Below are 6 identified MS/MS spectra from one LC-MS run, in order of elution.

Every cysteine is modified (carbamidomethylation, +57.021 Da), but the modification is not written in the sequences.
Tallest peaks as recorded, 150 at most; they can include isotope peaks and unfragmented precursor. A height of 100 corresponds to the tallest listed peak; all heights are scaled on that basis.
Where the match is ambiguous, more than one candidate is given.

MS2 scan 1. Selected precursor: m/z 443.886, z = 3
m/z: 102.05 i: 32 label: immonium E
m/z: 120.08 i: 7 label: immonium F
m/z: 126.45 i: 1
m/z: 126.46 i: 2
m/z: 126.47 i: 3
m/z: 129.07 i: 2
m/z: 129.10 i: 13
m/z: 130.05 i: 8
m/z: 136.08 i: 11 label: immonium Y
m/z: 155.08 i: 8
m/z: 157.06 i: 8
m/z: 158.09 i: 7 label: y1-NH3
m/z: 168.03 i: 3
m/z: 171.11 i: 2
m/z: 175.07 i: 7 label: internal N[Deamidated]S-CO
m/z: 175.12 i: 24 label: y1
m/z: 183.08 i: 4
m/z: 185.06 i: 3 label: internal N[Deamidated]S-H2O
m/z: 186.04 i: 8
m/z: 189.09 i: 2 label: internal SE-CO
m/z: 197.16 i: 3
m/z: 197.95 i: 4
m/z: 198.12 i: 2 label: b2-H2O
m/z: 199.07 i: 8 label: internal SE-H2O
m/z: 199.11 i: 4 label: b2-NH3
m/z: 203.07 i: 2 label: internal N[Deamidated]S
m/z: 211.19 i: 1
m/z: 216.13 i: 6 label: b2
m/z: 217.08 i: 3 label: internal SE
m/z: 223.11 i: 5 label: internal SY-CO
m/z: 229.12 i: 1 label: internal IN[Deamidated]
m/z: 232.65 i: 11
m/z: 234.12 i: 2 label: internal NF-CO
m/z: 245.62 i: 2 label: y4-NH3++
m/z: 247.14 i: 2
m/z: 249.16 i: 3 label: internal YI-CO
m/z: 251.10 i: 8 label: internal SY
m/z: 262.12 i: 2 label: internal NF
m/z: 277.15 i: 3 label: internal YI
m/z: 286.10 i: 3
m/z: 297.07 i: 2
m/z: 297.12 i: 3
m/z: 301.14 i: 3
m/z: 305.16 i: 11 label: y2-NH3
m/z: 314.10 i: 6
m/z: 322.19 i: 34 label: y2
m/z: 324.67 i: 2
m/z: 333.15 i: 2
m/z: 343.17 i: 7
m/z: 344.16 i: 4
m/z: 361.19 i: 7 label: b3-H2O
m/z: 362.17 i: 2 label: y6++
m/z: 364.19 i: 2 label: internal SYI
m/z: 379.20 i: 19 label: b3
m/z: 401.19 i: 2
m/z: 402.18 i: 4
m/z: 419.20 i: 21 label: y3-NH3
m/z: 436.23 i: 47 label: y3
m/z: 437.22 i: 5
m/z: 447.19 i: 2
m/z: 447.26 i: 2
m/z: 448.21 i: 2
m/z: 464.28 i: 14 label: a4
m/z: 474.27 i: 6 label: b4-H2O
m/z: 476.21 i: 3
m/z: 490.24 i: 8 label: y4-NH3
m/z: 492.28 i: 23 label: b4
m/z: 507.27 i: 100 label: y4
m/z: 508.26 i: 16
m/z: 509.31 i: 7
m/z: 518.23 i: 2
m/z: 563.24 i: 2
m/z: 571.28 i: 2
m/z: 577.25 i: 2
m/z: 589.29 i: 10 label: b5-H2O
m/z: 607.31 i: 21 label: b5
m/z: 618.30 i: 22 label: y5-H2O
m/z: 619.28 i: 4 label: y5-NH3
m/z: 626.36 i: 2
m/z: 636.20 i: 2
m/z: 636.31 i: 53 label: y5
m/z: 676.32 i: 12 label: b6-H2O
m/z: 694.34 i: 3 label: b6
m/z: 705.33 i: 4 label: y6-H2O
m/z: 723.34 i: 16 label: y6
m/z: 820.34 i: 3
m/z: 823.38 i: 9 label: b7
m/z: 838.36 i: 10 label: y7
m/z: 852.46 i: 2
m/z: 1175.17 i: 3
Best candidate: KSYIN[Deamidated]SEANFR (99%)
Formula: C58H88N16O20

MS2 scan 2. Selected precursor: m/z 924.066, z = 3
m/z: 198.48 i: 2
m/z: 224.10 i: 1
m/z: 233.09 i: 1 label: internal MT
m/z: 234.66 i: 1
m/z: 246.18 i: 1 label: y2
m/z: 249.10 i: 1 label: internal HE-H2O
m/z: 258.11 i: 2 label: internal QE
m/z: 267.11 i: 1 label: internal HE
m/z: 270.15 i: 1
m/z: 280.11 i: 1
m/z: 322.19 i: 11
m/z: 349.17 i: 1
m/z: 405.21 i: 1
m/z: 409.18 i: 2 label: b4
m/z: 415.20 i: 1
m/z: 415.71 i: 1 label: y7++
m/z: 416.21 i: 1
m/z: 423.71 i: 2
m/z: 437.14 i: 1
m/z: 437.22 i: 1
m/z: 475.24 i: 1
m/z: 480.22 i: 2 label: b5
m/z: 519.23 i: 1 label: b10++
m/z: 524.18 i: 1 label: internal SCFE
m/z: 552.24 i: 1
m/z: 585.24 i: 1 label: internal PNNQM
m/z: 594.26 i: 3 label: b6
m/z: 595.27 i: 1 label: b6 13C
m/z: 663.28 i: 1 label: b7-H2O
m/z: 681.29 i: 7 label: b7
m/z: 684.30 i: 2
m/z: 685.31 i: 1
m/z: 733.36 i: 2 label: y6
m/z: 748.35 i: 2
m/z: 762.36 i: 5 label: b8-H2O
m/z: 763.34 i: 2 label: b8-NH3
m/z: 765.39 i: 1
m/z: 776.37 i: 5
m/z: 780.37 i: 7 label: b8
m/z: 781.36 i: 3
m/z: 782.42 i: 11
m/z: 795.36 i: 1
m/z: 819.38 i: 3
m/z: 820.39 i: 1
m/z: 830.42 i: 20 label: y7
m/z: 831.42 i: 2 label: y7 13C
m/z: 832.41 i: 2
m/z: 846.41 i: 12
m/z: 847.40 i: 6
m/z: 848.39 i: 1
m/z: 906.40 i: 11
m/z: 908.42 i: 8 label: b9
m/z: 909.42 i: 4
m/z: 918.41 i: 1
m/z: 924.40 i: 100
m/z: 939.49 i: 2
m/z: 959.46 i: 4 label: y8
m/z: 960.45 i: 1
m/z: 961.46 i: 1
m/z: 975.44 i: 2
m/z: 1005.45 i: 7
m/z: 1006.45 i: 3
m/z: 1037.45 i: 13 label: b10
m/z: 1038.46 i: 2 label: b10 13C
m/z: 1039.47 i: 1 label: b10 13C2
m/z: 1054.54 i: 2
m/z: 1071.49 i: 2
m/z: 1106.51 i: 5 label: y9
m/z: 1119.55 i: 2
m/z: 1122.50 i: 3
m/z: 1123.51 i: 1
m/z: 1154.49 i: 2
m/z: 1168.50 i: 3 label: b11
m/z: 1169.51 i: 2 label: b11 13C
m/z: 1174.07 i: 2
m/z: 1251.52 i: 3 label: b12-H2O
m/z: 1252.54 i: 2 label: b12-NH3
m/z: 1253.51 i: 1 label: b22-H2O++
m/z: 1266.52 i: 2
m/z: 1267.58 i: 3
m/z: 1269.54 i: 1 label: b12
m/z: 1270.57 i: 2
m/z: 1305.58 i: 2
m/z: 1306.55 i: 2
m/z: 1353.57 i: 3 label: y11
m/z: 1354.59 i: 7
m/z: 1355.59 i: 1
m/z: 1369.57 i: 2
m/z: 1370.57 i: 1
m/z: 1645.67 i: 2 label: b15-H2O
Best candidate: AAHEANSVQEMTM[Oxidation]SCFEPNNQMVK with an M+1 precursor (99%)
Formula: C112H177N33O41S4

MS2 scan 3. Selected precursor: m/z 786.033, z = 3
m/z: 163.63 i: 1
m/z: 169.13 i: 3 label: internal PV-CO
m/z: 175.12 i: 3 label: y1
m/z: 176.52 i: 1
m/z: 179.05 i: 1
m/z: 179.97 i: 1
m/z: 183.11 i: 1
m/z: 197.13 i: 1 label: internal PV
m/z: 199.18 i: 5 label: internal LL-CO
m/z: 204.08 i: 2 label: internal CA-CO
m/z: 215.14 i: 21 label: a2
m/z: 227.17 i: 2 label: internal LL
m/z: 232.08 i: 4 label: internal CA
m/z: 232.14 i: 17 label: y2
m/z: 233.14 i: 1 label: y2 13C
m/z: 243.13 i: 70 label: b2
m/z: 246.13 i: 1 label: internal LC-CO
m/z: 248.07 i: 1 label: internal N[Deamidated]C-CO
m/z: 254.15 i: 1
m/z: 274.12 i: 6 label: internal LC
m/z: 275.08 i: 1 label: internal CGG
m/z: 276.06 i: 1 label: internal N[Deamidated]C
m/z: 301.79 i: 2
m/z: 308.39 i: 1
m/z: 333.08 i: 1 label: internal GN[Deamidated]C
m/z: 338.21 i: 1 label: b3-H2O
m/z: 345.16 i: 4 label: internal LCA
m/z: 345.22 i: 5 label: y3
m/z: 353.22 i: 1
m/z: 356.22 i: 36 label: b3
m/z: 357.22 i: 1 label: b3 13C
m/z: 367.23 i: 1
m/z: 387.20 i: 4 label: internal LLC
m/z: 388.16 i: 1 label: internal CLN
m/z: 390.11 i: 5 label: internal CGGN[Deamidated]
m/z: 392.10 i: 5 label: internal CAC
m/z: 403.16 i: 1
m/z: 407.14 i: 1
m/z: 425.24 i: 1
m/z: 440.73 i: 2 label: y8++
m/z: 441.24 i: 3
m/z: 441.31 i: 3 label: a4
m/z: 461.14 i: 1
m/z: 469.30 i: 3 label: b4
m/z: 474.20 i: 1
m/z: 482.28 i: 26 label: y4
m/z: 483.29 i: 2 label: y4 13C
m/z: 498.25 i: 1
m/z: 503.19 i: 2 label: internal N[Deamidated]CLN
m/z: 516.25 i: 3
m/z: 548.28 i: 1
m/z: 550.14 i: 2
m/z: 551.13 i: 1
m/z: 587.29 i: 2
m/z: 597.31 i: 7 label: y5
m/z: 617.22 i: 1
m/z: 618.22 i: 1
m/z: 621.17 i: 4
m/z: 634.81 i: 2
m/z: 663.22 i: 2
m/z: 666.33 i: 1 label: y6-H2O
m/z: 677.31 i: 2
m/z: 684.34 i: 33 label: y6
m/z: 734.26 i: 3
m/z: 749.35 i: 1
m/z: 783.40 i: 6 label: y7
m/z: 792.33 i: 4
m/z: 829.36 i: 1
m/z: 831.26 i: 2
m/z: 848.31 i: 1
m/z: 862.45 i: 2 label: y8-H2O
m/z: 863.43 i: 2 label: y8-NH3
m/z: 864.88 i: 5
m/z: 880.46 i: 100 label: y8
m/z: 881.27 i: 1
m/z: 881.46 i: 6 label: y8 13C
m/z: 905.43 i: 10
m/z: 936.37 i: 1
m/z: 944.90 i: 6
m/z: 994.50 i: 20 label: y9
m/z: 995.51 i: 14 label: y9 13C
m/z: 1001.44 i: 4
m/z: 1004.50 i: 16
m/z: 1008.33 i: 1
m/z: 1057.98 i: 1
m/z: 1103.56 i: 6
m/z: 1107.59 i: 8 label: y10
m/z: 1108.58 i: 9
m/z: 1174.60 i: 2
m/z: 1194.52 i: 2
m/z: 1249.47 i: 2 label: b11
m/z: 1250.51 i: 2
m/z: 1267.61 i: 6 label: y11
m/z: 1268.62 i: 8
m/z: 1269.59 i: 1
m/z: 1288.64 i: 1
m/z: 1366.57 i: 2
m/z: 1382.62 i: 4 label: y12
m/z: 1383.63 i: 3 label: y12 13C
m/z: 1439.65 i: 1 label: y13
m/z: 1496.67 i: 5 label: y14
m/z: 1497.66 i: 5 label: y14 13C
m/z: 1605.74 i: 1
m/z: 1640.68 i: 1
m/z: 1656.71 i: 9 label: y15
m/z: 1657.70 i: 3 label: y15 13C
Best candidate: IELLCACGGN[Deamidated]CLNPVSDHIGR (90%) or IELLCACGGNCLN[Deamidated]PVSDHIGR (5%)
Formula: C96H158N30O33S3

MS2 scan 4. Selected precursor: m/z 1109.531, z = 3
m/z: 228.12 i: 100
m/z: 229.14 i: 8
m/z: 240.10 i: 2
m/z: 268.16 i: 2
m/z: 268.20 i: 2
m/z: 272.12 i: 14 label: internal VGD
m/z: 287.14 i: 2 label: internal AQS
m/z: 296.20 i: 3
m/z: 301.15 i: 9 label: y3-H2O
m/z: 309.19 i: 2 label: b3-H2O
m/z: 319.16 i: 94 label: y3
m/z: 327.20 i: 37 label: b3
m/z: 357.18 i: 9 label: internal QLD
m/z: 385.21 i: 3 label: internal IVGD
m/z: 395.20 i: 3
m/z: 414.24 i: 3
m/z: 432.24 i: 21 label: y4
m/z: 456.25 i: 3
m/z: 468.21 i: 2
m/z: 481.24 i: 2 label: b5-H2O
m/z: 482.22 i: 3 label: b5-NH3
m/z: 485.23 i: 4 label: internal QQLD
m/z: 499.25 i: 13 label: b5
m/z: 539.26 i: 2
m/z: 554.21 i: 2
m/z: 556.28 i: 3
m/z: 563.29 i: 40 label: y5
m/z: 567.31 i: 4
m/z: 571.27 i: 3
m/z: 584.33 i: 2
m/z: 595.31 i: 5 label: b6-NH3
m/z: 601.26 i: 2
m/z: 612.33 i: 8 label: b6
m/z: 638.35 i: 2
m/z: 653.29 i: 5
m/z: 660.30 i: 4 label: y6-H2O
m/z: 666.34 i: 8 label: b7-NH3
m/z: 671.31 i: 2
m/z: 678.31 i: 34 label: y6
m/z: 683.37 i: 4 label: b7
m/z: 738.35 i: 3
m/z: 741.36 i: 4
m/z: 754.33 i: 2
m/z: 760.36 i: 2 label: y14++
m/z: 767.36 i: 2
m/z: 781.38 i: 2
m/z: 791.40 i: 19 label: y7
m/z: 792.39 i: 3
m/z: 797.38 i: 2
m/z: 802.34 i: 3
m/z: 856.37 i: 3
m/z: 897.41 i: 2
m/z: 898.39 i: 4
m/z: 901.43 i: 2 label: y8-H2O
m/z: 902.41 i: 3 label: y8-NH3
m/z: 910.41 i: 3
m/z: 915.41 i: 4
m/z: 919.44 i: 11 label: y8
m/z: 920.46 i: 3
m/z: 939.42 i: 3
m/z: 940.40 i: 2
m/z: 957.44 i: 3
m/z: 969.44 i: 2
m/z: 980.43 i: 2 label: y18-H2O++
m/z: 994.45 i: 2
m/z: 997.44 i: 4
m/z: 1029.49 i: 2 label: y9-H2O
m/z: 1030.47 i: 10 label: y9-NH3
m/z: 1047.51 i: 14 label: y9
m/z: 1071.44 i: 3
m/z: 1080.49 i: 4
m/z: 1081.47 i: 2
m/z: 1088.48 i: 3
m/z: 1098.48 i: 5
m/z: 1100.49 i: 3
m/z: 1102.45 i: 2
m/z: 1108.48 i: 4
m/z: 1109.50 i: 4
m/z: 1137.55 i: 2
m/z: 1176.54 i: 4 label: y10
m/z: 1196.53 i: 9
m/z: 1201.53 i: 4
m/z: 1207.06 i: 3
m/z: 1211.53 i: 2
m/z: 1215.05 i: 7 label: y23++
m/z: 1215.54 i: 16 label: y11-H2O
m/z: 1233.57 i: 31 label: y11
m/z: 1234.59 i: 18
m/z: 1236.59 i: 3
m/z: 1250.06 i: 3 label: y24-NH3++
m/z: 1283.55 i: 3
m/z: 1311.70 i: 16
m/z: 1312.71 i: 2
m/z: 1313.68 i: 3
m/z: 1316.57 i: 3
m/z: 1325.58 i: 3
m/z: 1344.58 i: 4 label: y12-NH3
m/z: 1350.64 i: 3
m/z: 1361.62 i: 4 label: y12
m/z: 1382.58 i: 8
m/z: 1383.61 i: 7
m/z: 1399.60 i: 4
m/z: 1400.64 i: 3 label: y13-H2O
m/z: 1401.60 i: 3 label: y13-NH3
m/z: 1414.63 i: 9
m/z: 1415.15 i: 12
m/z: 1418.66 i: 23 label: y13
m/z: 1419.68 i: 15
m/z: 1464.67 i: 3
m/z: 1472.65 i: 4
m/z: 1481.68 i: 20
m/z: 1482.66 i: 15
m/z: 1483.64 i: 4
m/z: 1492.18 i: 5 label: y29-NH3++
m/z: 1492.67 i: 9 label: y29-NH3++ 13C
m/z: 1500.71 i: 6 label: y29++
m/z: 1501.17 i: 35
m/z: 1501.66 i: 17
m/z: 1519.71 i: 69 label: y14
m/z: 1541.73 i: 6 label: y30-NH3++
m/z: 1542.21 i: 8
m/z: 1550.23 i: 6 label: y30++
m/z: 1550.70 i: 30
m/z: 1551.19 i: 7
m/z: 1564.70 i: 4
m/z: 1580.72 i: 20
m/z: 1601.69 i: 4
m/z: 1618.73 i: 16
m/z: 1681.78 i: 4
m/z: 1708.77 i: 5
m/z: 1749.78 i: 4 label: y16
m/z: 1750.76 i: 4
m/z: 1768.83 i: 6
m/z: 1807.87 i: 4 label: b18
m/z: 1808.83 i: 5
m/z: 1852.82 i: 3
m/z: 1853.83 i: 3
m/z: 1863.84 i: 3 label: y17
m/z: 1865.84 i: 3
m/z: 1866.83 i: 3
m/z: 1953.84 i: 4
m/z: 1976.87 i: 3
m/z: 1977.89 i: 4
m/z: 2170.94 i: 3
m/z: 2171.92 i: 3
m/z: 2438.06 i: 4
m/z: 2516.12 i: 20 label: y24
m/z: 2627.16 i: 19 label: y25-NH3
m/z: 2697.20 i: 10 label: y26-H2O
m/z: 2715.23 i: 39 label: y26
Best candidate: NIVGDLAQSGSIGHNNMVTGQGEQQLDMIN[Deamidated]GK (95%)
Formula: C136H224N42O51S2

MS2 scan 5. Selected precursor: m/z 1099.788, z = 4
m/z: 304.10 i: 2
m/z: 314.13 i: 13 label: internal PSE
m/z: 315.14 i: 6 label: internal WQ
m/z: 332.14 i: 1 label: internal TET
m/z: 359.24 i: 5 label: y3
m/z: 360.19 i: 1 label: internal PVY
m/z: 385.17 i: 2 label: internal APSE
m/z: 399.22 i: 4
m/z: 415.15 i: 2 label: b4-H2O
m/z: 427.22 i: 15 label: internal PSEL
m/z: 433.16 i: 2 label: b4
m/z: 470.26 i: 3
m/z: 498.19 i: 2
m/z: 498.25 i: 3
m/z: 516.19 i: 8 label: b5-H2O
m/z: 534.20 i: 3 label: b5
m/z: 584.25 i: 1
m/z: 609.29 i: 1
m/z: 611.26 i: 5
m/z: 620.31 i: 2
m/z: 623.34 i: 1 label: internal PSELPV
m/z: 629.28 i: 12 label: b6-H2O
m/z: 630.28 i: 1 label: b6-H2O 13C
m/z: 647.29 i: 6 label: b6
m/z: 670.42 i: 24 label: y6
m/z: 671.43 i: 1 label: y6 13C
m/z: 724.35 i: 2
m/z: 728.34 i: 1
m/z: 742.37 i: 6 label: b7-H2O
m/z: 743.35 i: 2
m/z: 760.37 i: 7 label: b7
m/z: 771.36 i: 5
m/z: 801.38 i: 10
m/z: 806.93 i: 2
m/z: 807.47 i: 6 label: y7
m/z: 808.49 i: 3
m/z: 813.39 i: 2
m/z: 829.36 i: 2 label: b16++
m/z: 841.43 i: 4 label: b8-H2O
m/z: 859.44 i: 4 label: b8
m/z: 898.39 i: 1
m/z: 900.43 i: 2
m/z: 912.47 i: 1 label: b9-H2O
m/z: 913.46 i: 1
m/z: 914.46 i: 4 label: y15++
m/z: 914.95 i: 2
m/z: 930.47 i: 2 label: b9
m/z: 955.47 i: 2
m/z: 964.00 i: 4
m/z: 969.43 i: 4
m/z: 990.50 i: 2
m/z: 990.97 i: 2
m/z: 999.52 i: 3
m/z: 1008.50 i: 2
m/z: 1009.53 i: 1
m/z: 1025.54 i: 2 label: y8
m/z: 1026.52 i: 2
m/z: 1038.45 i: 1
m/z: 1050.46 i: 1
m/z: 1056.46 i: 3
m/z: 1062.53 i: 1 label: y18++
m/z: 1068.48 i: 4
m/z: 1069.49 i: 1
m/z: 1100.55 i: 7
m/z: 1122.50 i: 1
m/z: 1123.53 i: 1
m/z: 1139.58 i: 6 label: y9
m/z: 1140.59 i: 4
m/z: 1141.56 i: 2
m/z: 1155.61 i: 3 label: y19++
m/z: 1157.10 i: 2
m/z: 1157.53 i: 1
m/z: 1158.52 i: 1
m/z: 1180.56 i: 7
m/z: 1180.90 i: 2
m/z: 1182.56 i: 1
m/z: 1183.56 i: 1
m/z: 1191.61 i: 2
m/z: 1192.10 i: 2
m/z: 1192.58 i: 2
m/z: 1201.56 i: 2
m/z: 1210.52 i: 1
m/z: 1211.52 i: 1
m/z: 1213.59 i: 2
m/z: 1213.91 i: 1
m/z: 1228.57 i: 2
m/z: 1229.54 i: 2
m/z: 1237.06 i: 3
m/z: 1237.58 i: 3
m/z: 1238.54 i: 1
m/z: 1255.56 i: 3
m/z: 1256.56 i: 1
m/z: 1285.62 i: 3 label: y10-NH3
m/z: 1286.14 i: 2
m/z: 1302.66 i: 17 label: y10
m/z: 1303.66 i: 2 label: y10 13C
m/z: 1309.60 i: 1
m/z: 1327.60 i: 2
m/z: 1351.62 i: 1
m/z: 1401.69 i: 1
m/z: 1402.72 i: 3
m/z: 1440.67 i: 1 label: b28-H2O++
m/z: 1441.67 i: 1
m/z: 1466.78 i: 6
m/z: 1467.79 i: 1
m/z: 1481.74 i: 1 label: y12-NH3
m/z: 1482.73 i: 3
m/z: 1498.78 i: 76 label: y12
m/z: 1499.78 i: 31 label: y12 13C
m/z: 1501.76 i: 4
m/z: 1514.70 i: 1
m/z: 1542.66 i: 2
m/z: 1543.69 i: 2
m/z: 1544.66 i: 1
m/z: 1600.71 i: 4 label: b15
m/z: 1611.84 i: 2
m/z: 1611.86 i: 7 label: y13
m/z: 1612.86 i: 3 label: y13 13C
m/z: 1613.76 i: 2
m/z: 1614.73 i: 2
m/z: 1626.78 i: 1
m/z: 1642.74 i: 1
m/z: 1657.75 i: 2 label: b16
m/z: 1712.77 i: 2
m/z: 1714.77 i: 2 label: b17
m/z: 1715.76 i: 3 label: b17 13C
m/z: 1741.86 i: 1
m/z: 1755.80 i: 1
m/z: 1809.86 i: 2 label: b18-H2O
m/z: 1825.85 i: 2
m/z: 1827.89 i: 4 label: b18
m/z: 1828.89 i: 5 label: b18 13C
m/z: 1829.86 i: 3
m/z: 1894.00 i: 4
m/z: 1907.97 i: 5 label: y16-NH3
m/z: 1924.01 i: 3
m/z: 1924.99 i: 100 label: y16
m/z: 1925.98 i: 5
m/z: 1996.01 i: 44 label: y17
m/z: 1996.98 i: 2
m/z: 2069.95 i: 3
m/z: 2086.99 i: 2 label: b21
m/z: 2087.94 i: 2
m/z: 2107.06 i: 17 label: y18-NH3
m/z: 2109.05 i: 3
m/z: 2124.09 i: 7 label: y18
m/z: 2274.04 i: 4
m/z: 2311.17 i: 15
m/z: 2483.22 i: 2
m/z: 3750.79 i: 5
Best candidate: SDTETILVATSDHETGGLSTAWQAPSELPVYNW[Dioxidation]HPTILAR (90%)
Formula: C194H295N51O66

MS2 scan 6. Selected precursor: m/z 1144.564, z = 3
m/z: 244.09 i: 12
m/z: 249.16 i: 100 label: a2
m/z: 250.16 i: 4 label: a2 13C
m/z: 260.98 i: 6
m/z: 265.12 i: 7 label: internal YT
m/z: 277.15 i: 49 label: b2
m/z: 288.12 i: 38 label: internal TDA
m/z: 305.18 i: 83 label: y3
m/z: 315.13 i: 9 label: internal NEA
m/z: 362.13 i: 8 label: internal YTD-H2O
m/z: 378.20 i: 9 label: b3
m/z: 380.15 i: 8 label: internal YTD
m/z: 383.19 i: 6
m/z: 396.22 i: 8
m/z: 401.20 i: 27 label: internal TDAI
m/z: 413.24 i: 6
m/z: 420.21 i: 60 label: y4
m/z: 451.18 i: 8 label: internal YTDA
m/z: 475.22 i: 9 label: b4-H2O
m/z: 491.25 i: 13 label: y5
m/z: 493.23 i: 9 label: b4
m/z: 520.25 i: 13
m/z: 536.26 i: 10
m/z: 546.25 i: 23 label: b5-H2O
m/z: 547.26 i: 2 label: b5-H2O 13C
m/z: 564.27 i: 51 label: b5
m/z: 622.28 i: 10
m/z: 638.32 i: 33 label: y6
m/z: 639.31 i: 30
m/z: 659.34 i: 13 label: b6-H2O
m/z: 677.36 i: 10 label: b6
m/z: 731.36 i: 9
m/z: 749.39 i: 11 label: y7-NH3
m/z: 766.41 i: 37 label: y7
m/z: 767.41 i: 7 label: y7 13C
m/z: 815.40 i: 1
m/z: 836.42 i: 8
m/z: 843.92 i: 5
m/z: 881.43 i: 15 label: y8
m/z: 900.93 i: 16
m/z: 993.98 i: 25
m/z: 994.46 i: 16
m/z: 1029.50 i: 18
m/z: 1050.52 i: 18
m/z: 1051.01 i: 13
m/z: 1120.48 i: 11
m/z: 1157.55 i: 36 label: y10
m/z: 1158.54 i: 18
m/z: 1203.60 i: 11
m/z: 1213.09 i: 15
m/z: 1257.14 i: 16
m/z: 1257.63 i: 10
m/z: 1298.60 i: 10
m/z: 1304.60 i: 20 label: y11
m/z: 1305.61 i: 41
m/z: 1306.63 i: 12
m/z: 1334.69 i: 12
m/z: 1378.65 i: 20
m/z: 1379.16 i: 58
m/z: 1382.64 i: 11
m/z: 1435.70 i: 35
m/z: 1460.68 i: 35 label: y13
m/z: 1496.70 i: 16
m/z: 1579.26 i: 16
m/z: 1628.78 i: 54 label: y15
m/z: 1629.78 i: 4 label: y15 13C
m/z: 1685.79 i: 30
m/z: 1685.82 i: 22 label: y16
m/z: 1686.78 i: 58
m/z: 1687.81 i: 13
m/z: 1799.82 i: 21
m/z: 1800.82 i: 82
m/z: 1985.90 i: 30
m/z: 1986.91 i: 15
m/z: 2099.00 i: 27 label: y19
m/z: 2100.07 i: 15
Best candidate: LYTDAINEAQTILWNGPAGVFEFDKFAN[Deamidated]GTK (99%)
Formula: C158H231N37O49

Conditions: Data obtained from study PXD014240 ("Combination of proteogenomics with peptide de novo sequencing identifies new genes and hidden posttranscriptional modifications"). The sample analysed here came from Sordaria macrospora. Sample conditions: strain: R19027 (wild type); genotype: wild type; genome: PRJNA391581; material: mycelium; time: 7 days; medium: BMM liquid medium; method: trypsin digestion, pH 8. The protein sample was treated with trypsin for digestion.